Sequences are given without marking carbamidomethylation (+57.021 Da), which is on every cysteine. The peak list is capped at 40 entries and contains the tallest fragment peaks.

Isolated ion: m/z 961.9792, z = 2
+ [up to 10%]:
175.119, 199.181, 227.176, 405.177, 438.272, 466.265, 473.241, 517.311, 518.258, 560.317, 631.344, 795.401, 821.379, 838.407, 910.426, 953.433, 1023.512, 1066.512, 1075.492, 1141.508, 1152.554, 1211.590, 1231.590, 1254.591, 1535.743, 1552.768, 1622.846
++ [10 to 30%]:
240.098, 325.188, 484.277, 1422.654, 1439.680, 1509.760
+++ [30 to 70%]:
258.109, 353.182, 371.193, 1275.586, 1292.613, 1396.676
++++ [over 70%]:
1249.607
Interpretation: unidentified

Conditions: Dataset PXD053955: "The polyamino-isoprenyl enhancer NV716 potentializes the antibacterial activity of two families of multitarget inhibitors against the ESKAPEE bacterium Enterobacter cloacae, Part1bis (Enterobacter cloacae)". Source species: Enterobacter cloacae. The protease used was trypsin. The instrument was Q Exactive Plus. Multiply charged fragments may be listed at their singly charged m/z, since the data were charge-deconvoluted.